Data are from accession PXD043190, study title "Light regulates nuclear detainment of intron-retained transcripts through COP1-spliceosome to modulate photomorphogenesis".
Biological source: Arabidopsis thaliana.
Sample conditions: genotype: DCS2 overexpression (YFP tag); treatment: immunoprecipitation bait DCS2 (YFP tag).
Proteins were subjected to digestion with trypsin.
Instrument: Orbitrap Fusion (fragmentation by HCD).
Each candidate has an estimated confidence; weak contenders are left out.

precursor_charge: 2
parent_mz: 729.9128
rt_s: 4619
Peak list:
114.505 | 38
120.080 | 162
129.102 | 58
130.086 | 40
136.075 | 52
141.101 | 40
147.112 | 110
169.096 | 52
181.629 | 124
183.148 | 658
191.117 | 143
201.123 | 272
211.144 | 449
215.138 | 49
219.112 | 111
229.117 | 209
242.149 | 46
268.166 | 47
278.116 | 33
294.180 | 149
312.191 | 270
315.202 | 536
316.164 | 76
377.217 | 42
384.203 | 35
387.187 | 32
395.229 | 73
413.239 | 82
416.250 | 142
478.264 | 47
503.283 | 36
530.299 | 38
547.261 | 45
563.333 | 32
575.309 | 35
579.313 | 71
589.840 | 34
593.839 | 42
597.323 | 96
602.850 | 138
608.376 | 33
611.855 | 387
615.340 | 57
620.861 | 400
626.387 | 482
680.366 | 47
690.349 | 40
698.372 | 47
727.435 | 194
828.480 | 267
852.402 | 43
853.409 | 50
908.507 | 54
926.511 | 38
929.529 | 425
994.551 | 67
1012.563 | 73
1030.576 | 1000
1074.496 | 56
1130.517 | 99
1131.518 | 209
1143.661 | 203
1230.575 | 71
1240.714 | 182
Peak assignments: y(1) at 147.112, y(3) at 315.202, y(4) at 416.250, y(6) at 626.387, y(7) at 727.435, y(8) at 828.480, y(9) at 929.529, y(10) at 1030.576, y(11) at 1143.661, y(12) at 1240.714, y(12)^2+ at 620.861, b(2) at 219.112, b(3) at 316.164, b(5) at 530.299, y(1)-H2O at 129.102, y(1)-NH3 at 130.086, y(2)-NH3 at 201.123, y(6)-H2O at 608.376, y(10)-H2O at 1012.563, y(11)-H2O^2+ at 563.333, y(12)-H2O^2+ at 611.855, a(2) at 191.117, int. AP-CO at 141.101, int. AP at 169.096, int. PL-CO at 183.148, int. PL at 211.144, int. LT at 215.138, int. PLT-H2O at 294.180, int. PLT at 312.191, int. PLTT at 413.239, immonium F at 120.080
Candidate: FAPLTTTTPLTPAK
Conf.: secure
Modified residues: none
Chemical formula: C68H111N15O20
Monoisotopic mass: 1457.8130 Da
Error: -1.3 ppm
Matched intensity: 77%
Bond coverage: 10 of 13
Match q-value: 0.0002
Observed mass: 1457.811 Da
Peptide ends: one end was not made by the enzyme